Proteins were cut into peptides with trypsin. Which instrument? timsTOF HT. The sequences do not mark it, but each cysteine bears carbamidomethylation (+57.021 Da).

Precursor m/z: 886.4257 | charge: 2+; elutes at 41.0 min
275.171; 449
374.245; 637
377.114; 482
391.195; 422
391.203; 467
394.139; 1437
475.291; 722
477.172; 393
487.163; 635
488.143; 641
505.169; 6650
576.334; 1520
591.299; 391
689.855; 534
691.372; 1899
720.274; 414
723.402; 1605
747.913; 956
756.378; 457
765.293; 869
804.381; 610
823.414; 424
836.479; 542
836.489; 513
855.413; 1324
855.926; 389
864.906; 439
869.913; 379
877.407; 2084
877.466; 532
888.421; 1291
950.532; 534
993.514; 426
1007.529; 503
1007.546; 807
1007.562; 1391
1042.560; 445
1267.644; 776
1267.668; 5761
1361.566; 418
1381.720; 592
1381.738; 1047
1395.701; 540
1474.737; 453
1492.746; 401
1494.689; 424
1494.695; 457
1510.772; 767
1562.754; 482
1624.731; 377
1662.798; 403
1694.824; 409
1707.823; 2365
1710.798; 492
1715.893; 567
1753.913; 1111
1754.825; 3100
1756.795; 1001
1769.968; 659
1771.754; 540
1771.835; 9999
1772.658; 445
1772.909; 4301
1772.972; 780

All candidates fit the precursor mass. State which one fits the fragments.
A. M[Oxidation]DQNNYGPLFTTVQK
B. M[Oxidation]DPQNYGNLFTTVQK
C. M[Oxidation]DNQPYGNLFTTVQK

The answer is C. Matches (b and y ions) = 10 for A, 9 for B and 13 for C.

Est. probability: 0.99
Annotated peaks:
1771.835	precursor
505.169	b4
1267.668	y11
877.407	precursor-18(2+)
723.402	y6
576.334	y5
765.293	b6
1007.546	y9
475.291	y4
488.143	b4-17
374.245	y3
487.163	b4-18
804.381	y14-17(2+)
1395.701	y12
689.855	y12-17(2+)
950.532	y8
836.489	y7
377.114	b3
275.171	y2
1492.746	y13-17